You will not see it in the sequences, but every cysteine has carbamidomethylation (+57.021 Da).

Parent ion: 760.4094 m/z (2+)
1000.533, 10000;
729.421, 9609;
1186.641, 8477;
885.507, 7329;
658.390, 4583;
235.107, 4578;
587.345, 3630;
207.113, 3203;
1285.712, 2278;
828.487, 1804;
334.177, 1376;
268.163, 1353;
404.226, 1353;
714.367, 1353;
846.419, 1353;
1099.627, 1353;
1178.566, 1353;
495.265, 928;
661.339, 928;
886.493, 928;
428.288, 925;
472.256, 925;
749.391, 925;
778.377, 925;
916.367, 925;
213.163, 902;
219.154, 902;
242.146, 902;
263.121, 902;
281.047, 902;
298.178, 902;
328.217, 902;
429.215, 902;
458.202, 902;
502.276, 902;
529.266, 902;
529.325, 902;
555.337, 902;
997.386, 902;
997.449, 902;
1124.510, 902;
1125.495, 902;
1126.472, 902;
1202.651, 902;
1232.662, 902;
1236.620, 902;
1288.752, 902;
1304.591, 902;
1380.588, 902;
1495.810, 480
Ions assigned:
  207.113 a2+
  235.107 b2+
  334.177 b3+
  502.276 b5-H2O+
  587.345 y5+
  658.390 y6+
  729.421 y7+
  828.487 y8+
  885.507 y9+
  1000.533 y10+
  1099.627 y11+
  1186.641 y12+
  1285.712 y13+
Possible identities:
* AYVSVDGVAAGILER (0.99)
Mods: none; Formula: C67H110N18O22; Precursor mass error: +0.0 ppm; Order not fixed by the main ion series: A1-Y2, G11-R15

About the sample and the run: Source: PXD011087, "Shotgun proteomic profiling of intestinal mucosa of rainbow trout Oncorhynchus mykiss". Material from Oncorhynchus mykiss was analysed. Sample details: material: posterior intestinal mucosa; treatment: Yersinia ruckeri biotype 2 (A7959-11) bath exposure; time: 3 days post exposure; extract: FASP tryptic digest. Digestion protease: trypsin. MS/MS acquired on TripleTOF 5600.